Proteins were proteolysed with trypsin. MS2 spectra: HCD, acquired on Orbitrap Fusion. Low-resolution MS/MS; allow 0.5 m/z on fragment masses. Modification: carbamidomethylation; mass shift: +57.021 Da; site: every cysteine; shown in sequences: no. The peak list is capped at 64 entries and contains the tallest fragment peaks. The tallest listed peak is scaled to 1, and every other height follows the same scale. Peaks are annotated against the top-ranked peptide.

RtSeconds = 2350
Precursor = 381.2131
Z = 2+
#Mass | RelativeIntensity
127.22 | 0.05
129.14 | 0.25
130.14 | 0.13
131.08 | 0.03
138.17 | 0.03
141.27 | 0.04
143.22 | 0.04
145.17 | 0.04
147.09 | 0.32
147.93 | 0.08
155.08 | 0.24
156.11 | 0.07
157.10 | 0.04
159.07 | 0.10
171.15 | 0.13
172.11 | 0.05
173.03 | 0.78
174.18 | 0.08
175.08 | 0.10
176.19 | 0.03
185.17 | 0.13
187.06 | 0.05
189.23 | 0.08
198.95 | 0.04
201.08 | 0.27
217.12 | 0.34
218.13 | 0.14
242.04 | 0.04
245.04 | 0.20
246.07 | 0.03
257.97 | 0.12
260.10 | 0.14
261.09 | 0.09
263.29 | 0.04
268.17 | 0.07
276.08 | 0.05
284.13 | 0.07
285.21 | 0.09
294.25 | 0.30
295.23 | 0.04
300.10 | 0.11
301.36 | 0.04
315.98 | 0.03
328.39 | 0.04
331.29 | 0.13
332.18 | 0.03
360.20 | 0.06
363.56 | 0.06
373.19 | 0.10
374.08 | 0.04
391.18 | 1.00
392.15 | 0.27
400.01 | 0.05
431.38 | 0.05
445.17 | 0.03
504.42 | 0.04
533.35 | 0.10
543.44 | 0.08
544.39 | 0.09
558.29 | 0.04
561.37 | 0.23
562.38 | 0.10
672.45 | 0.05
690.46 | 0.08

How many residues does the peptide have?
The peptide is 7 residues long.

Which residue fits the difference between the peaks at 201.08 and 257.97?
That is a gap of 56.89, so it matches glycine (G) (residue mass 57.02).

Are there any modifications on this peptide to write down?
No modifications to list.

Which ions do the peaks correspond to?
y3+ 391.18 | a2+ 173.03 | y1+ 147.09 | y2+ 294.25 | b2+ 201.08 | y3+ 13C 392.15 | y1-H2O+ 129.14 | y5+ 561.37 | b3+ 257.97 | y3-H2O+ 373.19 | y5+ 13C 562.38 | y6+ 690.46 | y6-H2O+ 672.45

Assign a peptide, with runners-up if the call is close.
* AEGLPFK	0.99

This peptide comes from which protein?
Putative aliphatic sulfonates-binding protein (KEC54_18750, A0AAX3WAH1), residues 156 to 162 (other genes whose proteins hold it: 2).

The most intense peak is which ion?
The peak at m/z 391.18 is assigned to y3+, which represents the last 3 residues (PFK), charge 1+.